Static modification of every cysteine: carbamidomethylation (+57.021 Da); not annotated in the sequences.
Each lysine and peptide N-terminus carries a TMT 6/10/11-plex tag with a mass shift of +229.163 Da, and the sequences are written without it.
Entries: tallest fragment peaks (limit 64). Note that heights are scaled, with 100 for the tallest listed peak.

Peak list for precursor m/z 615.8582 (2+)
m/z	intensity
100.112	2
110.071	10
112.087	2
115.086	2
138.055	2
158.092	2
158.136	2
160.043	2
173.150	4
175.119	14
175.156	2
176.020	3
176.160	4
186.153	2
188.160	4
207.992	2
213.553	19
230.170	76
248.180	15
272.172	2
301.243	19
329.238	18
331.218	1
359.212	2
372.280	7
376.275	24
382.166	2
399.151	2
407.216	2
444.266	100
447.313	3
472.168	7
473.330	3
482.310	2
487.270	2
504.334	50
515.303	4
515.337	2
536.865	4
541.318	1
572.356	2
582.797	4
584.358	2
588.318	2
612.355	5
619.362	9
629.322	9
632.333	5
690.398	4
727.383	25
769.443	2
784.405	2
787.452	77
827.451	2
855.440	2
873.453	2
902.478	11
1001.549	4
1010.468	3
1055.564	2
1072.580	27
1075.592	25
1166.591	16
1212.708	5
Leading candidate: VDPADGAK, firm
Modified residues: only the fixed ones | Molecular formula: C48[13C]8H93N11[15N]2O17 | Theoretical neutral mass: 1229.7021 Da | Explained intensity: 64% | Bonds covered: 7 of 7 | Precursor neutral mass: 1229.702 Da
Interpreted peaks: intact tag = 230.170; a1+ = 301.243; b1+ = 329.238; y1+ = 376.275; int(DPAD) = 399.151; b2+ = 444.266; y2+ = 447.313; y3+ = 504.334; b3+ = 541.318; a4+ = 584.358; b4+ = 612.355; y4+ = 619.362; y5+ = 690.398; b5+ = 727.383; y6-H2O+ = 769.443; b6+ = 784.405; y6+ = 787.452; a7+ = 827.451; b7+ = 855.440; y7+ = 902.478

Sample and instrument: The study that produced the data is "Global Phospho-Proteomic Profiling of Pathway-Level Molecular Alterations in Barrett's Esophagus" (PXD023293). The analysed material came from Homo sapiens. Conditions of this sample: material: esophageal biopsy; multiplexed: Barrett's esophagus, paired adjacent normal and non-Barrett's control biopsies. Protease for the digest: trypsin. The experiment used Q Exactive HF-X as its mass spectrometer. Fragment peaks have been charge-reduced to 1+ wherever their charge could be determined.